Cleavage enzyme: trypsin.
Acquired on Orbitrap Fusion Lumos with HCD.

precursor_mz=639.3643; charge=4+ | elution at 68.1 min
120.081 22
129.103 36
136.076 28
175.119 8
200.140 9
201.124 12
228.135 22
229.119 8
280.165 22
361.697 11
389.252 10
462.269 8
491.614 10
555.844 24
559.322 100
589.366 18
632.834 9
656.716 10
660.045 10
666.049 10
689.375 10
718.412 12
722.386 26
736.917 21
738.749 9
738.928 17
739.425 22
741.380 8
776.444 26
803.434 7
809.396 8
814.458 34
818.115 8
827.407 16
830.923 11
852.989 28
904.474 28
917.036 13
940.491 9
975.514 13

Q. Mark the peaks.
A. 175.12 [y1 +R]; 462.27 [y4 +VST]; 559.32 [y5 +P]; 280.17 [y5++]; 722.39 [y6 +Y]; 361.70 [y6++]; 632.83 [y11++]; 689.38 [y12++ +L]; 803.43 [y14++ +EV]; 738.75 [y19+++]; 776.44 [y20+++ +L]; 814.46 [y21+++ +N]; 228.14 [b2 +IN]; 738.93 [b13++]; 852.99 [b15++ +LD]; 917.04 [b16++ +K]; 666.05 [b17+++ +Y]; 200.14 [a2]; 136.08 [Imm-Y]; 739.43 [b13++ isotope]

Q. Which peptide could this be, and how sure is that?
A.
#1 INLNRPIKEVLADLDKYPVSTR | 0.99
Another precursor seems to contribute: DLHNFTVLAGEESIITR [z=3] - 229.12 [b2]; 389.25 [y3]; 589.37 [y5]; 718.41 [y6]; 827.41 [b7]; 904.47 [y8]; 940.49 [b8]; 975.51 [y9]